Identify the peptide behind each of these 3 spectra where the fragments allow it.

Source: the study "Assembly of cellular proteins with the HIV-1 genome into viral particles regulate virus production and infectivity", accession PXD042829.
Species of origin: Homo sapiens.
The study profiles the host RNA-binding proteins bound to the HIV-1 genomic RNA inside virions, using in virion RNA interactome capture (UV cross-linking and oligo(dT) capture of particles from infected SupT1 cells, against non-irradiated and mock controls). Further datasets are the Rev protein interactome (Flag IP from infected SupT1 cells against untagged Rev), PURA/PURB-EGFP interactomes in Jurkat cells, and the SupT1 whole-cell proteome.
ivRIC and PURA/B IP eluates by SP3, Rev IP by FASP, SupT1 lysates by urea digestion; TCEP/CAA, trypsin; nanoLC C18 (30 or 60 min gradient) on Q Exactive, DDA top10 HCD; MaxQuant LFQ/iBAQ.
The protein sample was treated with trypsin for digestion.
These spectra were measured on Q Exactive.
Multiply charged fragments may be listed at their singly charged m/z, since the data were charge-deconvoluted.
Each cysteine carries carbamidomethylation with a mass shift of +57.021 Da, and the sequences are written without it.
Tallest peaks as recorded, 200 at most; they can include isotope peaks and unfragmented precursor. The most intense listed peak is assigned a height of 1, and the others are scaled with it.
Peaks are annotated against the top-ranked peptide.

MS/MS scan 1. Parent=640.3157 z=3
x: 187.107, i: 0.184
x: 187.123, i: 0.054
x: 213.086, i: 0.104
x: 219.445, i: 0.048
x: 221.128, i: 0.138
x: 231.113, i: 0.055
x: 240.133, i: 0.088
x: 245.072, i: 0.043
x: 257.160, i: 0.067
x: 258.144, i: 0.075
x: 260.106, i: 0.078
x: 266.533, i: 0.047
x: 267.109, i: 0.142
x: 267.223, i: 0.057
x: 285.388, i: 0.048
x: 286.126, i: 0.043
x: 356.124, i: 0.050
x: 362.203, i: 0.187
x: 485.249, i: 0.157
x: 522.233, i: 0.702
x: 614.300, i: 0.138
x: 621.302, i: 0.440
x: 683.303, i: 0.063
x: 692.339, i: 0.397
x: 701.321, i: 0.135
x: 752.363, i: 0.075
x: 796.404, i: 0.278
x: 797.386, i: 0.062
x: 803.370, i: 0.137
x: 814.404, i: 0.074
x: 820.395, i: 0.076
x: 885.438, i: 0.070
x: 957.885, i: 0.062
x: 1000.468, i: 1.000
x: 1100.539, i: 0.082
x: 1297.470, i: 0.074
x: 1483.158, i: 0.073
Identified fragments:
213.086  b2-NH3
260.106  int(AMG)
522.233  y4
692.339  y6
796.404  b8-H2O
797.386  b8-NH3
803.370  y7-NH3
814.404  b8
820.395  y7
Proposed peptides: {"QTLATPAMGDIQIGMEDK": "low"}
Neutral mass: 1917.925 Da

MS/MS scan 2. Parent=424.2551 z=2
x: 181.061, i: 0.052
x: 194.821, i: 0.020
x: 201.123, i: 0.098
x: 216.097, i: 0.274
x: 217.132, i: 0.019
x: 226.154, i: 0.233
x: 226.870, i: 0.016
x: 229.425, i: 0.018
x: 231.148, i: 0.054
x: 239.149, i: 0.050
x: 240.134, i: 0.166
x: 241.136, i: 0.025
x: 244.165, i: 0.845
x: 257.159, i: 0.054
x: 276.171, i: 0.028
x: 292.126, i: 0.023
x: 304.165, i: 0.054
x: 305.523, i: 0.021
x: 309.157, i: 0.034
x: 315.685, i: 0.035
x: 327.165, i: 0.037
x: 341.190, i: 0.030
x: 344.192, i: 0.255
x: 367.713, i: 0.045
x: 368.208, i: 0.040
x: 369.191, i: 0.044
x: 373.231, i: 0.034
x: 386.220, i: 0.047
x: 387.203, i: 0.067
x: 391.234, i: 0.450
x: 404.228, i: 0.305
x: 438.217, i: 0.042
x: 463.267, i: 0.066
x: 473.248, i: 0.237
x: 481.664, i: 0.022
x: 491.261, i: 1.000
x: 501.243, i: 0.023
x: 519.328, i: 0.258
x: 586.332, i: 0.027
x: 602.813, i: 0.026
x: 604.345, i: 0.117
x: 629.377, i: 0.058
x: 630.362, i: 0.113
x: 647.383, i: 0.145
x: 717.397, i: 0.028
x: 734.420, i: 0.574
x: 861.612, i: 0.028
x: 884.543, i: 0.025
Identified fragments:
201.123  b2
216.097  int(SQ)
226.154  y2-H2O
244.165  y2
257.159  int(QK)
276.171  int(KF)
315.685  y5-NH3++
344.192  int(SQK)
367.713  y6++
391.234  y3
404.228  int(QKF)
491.261  int(SQKF)
519.328  y4
586.332  b5-H2O
604.345  b5
630.362  y5-NH3
647.383  y5
717.397  y6-NH3
734.420  y6
Proposed peptides: {"LSQKFPK": "very high"}
Neutral mass: 846.496 Da; Order taken from the database: P6-K7

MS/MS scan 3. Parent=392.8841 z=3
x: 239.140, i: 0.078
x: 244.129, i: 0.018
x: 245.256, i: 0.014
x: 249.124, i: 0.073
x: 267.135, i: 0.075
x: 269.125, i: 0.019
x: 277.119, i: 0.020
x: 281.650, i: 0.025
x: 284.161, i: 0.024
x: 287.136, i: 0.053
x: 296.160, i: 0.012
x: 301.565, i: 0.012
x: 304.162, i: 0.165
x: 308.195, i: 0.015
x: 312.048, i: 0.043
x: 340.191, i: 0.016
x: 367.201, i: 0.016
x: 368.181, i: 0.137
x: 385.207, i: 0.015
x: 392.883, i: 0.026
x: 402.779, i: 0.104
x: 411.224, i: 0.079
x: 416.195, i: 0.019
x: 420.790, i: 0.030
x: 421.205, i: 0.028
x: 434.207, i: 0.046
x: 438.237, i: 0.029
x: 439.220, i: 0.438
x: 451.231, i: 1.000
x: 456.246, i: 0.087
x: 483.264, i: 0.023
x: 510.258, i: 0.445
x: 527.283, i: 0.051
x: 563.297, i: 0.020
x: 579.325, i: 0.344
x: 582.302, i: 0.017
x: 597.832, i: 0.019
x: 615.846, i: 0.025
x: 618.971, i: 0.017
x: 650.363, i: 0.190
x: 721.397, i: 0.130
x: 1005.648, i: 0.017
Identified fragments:
249.124  int(FE-CO)
277.119  int(FE)
287.136  y2-NH3
304.162  y2
392.883  precursor+++
434.207  y3-NH3
451.231  y3
510.258  b5-NH3
527.283  b5
650.363  y5
Proposed peptides: {"QTLPSKAFER": "moderate"}
Neutral mass: 1175.630 Da